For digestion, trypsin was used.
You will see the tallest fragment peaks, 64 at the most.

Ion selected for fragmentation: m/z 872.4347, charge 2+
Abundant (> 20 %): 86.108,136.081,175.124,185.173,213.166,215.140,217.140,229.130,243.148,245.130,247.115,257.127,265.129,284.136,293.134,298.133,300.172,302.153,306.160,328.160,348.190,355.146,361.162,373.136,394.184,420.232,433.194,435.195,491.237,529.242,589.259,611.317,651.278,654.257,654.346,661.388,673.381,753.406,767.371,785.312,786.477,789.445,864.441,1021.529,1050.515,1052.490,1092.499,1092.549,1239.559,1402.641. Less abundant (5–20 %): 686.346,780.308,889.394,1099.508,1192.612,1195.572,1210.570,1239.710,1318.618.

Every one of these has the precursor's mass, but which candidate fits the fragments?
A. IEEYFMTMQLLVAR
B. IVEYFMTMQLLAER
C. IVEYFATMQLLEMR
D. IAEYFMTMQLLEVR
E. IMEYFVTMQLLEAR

C
b and y ions that find a matching peak: 1 for A, 4 for B, 9 for C, 1 for D and 2 for E.

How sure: very high
Interpreted peaks:
ion	m/z
y1 +R	175.124
y2 +M	306.160
y3 +E	435.195
y5 +LL	661.388
y6 +Q	789.445
y8 +TM	1021.529
y9 +A	1092.549
y11 +YF	1402.641
b2 +IV	213.166
y10-H2O(2+)	611.317
a2	185.173
internal TMQ	361.162